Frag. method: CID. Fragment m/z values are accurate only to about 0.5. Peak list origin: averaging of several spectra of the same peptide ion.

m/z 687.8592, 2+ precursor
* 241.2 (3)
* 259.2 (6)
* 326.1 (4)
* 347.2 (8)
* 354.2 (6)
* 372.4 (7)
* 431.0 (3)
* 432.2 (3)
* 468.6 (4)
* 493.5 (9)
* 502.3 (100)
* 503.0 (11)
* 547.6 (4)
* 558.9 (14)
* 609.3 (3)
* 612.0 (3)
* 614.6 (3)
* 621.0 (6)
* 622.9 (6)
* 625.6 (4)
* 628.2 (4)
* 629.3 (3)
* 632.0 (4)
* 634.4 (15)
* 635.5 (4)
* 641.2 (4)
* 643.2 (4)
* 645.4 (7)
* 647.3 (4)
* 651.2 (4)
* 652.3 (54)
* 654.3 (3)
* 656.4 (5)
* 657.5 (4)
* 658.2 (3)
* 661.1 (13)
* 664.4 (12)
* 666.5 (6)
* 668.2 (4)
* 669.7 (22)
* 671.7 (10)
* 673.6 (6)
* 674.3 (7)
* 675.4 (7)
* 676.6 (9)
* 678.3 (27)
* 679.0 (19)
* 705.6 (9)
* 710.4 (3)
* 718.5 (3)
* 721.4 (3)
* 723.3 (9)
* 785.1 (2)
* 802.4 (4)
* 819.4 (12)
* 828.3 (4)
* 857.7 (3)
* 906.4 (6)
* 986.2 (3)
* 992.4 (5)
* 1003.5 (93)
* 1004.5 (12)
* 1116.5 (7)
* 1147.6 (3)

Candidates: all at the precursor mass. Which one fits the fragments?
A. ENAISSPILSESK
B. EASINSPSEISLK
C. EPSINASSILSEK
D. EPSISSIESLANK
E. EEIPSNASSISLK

Result: E, EEIPSNASSISLK. In terms of matched b and y ions, the counts are 3 for A, 4 for B, 3 for C, 3 for D and 14 for E.

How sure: very strong
Explained peaks: {"347.2": "y3", "634.4": "y6", "705.6": "y7", "819.4": "y8", "906.4": "y9", "1003.5": "y10", "502.3": "y10++", "1116.5": "y11", "558.9": "y11++", "259.2": "b2", "828.3": "b8", "802.4": "y8-NH3", "493.5": "y10-H2O++", "241.2": "b2-H2O", "354.2": "b3-H2O", "652.3": "b6-H2O", "723.3": "b7-H2O", "679.0": "precursor-H2O++", "635.5": "y6 13C", "1004.5": "y10 13C"}